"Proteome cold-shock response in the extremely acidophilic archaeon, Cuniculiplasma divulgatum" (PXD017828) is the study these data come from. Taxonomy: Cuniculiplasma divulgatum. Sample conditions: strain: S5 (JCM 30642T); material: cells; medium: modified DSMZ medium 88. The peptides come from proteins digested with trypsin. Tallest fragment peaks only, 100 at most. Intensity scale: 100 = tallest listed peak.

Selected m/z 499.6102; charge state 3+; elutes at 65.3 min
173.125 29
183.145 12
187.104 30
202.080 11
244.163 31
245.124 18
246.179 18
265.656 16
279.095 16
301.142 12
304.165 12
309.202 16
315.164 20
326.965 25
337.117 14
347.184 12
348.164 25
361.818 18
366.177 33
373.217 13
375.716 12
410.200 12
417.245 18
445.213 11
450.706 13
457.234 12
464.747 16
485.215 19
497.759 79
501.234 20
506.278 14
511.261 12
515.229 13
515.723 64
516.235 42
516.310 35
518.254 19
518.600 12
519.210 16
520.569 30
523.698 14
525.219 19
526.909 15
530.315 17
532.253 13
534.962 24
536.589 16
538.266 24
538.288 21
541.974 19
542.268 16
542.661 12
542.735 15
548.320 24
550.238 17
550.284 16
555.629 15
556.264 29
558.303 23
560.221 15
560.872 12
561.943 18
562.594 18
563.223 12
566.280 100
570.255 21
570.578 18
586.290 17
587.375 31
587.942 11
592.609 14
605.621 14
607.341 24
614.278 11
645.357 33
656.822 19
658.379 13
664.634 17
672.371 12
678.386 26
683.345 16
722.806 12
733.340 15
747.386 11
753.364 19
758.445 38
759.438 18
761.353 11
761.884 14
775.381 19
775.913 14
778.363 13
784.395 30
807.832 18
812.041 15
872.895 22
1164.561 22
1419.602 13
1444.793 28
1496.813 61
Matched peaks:
mz,ion
244.163,y_2
542.268,b_5-NH3
607.341,y_5
672.371,b_6
678.386,y_6
1496.813,prec
Match: MKELGLFASYIPK
How sure: good, 90%
Other possibilities: none found
Monoisotopic mass: 1495.8109 Da
Intensity explained: 8%
Backbone bonds with an ion: 4 of 12
Observed mass: 1495.809 Da
Residues whose order the peaks leave open: M1-L6, S9-I11, P12-K13